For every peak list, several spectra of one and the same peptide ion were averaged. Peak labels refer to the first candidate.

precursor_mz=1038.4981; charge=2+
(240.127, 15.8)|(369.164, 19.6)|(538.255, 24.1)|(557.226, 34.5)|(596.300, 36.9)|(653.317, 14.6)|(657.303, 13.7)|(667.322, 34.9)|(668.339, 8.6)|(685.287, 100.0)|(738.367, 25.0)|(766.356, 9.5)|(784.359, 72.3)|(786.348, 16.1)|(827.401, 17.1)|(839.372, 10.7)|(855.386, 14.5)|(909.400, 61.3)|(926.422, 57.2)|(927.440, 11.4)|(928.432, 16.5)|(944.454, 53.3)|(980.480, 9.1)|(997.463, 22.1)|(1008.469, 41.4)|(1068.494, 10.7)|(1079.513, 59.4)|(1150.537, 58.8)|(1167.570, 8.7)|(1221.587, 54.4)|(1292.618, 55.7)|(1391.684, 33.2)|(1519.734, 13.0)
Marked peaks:
ion	m/z
y8	909.400
y9 +V	1008.469
y10 +A	1079.513
y11 +A	1150.537
y12 +A	1221.587
y13 +A	1292.618
y14 +V	1391.684
y16 +GA	1519.734
y20++	944.454
b6	557.226
b8 +GA	685.287
b9 +V	784.359
b10 +A	855.386
b11 +A	926.422
b12 +A	997.463
b13 +A	1068.494
b14 +V	1167.570
b9-H2O	766.356
a8	657.303
a10	827.401
PAA internal	240.127
b11 isotope	927.440
Candidate sequences:
* GMPAAEGAVAAAAVADQMYGPK [highly likely, 90%]
Modified residues: none | Chemical formula: C89H142N24O29S2 | Monoisotopic mass: 2074.9816 Da | Intensity explained: 79% | Residues whose order the peaks leave open: G1-M2, P3-E6, G7-A8, A15-K22

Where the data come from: Sample: Zea mays. MS2 fragmentation method: CID.